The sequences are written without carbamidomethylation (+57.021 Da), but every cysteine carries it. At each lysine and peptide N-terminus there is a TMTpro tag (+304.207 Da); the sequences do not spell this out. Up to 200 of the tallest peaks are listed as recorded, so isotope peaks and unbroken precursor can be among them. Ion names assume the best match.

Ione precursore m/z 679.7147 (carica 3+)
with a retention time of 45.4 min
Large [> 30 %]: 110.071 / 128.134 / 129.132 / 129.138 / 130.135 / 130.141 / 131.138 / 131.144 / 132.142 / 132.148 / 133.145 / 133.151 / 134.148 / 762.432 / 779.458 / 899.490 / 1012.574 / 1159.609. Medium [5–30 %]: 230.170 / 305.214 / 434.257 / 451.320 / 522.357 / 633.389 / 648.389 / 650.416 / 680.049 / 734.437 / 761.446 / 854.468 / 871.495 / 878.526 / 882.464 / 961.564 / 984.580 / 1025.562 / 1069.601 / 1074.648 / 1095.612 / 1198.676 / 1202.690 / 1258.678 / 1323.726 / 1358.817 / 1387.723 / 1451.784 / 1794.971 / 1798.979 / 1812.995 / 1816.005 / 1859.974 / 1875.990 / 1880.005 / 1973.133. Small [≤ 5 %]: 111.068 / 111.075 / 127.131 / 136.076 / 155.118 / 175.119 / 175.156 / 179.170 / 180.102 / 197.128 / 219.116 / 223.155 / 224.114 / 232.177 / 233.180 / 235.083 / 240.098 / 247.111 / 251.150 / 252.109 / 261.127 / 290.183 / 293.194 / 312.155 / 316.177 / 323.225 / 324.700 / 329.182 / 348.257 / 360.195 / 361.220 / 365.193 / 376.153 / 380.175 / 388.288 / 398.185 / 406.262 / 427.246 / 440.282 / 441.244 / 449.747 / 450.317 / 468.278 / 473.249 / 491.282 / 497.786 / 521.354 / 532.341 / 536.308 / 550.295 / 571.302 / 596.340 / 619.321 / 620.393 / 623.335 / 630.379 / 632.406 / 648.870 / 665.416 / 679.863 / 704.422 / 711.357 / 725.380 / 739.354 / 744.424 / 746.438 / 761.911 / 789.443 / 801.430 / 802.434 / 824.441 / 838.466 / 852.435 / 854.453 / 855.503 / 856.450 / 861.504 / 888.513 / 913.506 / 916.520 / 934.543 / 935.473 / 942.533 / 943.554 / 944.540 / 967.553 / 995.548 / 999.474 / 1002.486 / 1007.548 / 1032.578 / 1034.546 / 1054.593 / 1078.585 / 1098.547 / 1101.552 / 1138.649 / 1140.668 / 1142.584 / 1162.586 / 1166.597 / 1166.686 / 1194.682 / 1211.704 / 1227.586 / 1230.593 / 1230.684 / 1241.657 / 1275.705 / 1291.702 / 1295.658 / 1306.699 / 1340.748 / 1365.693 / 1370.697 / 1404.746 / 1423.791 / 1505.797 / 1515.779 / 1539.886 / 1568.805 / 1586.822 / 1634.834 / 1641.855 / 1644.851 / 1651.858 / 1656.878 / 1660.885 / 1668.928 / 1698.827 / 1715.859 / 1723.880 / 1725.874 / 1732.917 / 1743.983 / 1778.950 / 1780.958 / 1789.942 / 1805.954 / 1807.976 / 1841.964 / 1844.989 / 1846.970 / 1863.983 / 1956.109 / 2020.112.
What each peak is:
- 451.320: y1 +K
- 522.357: y2 +A
- 650.416: y3 +Q
- 779.458: y4 +E
- 878.526: y5 +V
- 1025.562: y6 +M(ox)
- 1138.649: y7 +L
- 1275.705: y8 +H
- 434.257: b1 +E
- 648.389: b3 +TL
- 762.432: b4 +N
- 899.490: b5 +H
- 1012.574: b6 +L
- 1159.609: b7 +M(ox)
- 1258.678: b8 +V
- 1387.723: b9 +E
- 1515.779: b10 +Q
- 1586.822: b11 +A
- 632.406: y3-H2O
- 633.389: y3-NH3
- 761.446: y4-H2O
- 861.504: y5-NH3
- 961.564: y6-CH4SO
- 1007.548: y6-H2O
- 1074.648: y7-CH4SO
- 1211.704: y8-CH4SO
- 1539.886: y11-CH4SO
- 630.379: b3-H2O
- 744.424: b4-H2O
- 882.464: b5-NH3
- 441.244: b5-H2O 2+
- 995.548: b6-NH3
- 497.786: b6-H2O 2+
- 1095.612: b7-CH4SO
- 1142.584: b7-NH3
- 571.302: b7-H2O 2+
- 1194.682: b8-CH4SO
- 1241.657: b8-NH3
- 1323.726: b9-CH4SO
- 1370.697: b9-NH3
- 1451.784: b10-CH4SO
- 1568.805: b11-H2O
- 406.262: a1
- 620.393: a3
- 734.437: a4
- 871.495: a5
- 984.580: a6
- 1230.684: a8
- 219.116: internal M(ox)V-CO
- 223.155: internal HL-CO
- 224.114: internal NH-CO
- 247.111: internal M(ox)V
- 251.150: internal HL
- 252.109: internal NH
- 261.127: internal LM(ox)
- 329.182: internal TLN
- 360.195: internal LM(ox)V
- 365.193: internal LNH
- 376.153: internal M(ox)VE
- 398.185: internal HLM(ox)
- 110.071: immonium H
- 305.214: intact tag
- 127.131: tag reporter
- 128.134: tag reporter
- 129.132: tag reporter
- 129.138: tag reporter
- 130.135: tag reporter
- 130.141: tag reporter
- 131.138: tag reporter
- 131.144: tag reporter
- 132.142: tag reporter
- 132.148: tag reporter
- 133.145: tag reporter
- 133.151: tag reporter
- 134.148: tag reporter
- 111.075: immonium H 13C
Hits: {"ETLNHLM(ox)VEQAK": 0.99}
Modified residues: oxidation on M7
Molecular formula: C76[13C]14H151N19[15N]4O27S
Theoretical neutral mass: 2036.1222 Da
Mass error: +0.1 ppm
Bonds covered: 10 of 11
Species: Rattus norvegicus
Neutral mass: 2036.122 Da
Order taken from the database: T2-L3

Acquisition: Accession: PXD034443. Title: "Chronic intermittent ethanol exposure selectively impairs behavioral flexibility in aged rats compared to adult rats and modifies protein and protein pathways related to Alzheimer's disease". Origin (species): Rattus norvegicus. Sample details: material: hippocampus; time: aged (70 weeks old at start); tmt mix: ethanol gavage and water gavage rats; fraction: 3. The peptides come from proteins digested with trypsin. Instrument | Q Exactive HF.